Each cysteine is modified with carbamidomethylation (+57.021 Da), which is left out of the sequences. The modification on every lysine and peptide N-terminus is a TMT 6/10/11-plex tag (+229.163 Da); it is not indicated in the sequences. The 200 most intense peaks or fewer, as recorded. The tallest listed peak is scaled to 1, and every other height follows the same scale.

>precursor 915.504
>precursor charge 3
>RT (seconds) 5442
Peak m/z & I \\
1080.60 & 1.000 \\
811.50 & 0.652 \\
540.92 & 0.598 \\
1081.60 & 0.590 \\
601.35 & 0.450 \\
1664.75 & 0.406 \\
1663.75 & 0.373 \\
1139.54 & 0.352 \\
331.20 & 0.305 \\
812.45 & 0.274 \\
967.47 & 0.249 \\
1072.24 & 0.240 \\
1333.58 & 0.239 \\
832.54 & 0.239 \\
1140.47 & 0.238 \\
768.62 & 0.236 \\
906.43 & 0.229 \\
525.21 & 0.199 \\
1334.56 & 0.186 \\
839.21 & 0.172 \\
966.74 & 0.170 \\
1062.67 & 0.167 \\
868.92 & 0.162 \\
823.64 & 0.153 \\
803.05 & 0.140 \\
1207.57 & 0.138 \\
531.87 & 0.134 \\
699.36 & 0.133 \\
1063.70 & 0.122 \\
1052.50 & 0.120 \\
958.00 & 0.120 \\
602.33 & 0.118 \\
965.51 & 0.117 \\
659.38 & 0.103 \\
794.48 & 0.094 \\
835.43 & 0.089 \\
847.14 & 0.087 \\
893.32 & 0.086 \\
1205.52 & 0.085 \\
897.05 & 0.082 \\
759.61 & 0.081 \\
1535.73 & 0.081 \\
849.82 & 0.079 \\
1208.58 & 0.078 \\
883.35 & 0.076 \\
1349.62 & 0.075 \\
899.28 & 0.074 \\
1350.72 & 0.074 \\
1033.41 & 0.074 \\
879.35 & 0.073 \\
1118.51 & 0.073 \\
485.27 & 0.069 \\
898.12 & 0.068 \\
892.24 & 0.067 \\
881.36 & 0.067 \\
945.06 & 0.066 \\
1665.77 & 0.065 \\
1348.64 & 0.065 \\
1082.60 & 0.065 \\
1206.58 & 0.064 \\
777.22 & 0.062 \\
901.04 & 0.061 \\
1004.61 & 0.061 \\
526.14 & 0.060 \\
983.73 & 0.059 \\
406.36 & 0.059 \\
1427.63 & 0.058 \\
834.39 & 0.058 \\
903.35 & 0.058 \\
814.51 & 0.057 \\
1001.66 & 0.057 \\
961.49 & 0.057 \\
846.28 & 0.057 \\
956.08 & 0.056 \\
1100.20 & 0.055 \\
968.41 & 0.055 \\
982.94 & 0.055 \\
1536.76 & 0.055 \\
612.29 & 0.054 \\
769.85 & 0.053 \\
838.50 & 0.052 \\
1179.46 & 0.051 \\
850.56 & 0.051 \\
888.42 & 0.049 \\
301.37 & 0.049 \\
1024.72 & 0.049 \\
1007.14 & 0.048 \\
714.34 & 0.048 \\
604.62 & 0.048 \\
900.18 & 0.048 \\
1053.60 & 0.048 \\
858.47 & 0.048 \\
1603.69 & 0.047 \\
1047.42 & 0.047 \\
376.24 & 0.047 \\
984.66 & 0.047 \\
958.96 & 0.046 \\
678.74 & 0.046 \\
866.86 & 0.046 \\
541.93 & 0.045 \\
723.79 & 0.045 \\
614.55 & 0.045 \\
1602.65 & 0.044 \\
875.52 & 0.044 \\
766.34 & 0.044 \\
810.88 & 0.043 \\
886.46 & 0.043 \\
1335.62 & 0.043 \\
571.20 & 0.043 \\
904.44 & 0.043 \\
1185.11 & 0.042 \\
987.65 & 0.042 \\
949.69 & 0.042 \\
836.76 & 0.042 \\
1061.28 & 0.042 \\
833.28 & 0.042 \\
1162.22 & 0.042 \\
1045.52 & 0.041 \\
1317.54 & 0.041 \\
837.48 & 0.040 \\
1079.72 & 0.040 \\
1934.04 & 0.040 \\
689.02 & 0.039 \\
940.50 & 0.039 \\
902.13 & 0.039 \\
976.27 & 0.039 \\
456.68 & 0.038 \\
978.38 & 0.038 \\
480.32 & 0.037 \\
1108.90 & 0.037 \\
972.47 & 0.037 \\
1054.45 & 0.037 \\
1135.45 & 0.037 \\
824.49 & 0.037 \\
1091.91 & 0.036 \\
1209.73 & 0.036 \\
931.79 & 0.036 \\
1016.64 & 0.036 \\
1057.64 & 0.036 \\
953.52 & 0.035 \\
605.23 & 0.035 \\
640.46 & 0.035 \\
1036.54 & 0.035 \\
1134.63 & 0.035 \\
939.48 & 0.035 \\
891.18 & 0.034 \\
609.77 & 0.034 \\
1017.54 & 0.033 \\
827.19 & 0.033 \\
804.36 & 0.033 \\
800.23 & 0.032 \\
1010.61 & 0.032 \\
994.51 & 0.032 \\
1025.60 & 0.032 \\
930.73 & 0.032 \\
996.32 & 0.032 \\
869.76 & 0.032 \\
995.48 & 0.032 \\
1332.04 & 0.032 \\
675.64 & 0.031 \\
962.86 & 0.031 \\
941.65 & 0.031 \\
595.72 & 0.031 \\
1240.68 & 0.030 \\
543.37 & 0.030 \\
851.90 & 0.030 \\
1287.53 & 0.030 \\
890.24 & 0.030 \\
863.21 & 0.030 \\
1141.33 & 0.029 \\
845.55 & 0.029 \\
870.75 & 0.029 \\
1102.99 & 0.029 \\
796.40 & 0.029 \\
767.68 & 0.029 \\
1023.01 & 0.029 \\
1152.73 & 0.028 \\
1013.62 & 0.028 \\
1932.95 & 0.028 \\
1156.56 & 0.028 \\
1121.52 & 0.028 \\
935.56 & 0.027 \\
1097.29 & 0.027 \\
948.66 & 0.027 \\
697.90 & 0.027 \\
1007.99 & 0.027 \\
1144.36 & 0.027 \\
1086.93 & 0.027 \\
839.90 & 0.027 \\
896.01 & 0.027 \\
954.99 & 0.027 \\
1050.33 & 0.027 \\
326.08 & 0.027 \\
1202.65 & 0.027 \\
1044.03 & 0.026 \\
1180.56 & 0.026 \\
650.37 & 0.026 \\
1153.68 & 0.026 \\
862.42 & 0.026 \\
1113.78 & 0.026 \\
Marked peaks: 376.24 [y1], 601.35 [y3], 714.34 [y4], 811.50 [y5], 1080.60 [y8], 540.92 [y8 2+], 697.90 [y11 2+], 803.05 [y13 2+], 1207.57 [y22 2+], 331.20 [b1], 485.27 [b3], 766.34 [b6], 965.51 [b8], 1052.50 [b9], 1139.54 [b10], 1349.62 [b12], 1535.73 [b14], 768.62 [b14 2+], 1663.75 [b15], 832.54 [b15 2+], 1932.95 [b18], 967.47 [b18 2+], 1072.24 [b20 2+], 1062.67 [y8-H2O], 759.61 [b14-H2O 2+], 823.64 [b15-H2O 2+], 958.00 [b18-H2O 2+], 602.33 [y3 isotope], 812.45 [y5 isotope], 1053.60 [b9 isotope], 1063.70 [y8-H2O isotope], 1140.47 [b10 isotope], 1350.72 [b12 isotope], 1536.76 [b14 isotope], 1664.75 [b15 isotope], 1934.04 [b18 isotope]
Candidates, best first:
#1 TPGPPSAQSSPIDAQPATPLPQK isolated at M+1 (low)
#2 TPGPPSAQ[+0.9840]SSPIDAQPATPLPQK (very low)
Measured neutral mass: 2743.490 Da (M+1 peak)

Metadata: Sample source (organism): Homo sapiens. Peptides were produced with trypsin as the protease. How were the spectra acquired? On Orbitrap Fusion, using CID. Fragment tolerance: 0.5 m/z.